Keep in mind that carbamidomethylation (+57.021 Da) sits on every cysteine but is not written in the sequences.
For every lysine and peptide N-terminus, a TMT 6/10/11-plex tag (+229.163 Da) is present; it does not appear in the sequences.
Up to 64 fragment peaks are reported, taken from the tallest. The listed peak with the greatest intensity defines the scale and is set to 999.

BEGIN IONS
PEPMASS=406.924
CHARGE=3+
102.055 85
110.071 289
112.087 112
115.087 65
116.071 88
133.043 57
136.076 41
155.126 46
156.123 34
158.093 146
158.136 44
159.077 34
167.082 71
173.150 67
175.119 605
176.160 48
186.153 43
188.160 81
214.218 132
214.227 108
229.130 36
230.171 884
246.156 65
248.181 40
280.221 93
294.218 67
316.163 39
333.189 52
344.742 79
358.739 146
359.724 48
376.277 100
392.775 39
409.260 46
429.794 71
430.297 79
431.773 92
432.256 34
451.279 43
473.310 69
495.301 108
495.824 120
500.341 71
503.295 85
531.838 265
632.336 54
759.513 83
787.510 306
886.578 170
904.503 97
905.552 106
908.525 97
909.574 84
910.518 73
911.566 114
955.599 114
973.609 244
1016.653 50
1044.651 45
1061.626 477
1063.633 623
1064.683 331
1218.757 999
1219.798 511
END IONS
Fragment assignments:
  102.055 immonium E
  112.087 immonium R-NH3
  158.093 y1-NH3
  175.119 y1
  229.130 y2-NH3
  230.171 tag ion
  246.156 y2
  294.218 b1^2+
  316.163 y3-NH3
  333.189 y3
  358.739 b2^2+
  432.256 y4
  503.295 y5
  632.336 y6
  759.513 a3
  787.510 b3
  886.578 b4
  955.599 b5-H2O
  973.609 b5
  1016.653 a6
  1044.651 b6
  1218.757 precursor
Top candidate: KEAVSAR [99%]
Mods: only the fixed ones | Matched intensity: 46% | Observed mass: 1217.750 Da | Stretches of unproven order: none

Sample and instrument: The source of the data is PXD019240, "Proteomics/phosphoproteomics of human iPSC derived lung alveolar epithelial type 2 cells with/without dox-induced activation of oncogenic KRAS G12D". The sample analysed here came from Homo sapiens. Conditions of this sample: strain: iPSC line with NKX2-1 GFP and SFTPC tdTomato reporters; material: iPSC-derived alveolar epithelial type 2 cells; genotype: doxycycline-inducible KRAS G12D in AAVS1; extract: whole proteome; tmt mix: doxycycline vs vehicle. The proteins underwent trypsin digestion. MS/MS acquired on Q Exactive HF-X. Where isotope peaks gave a fragment's charge, it was converted to its singly charged m/z.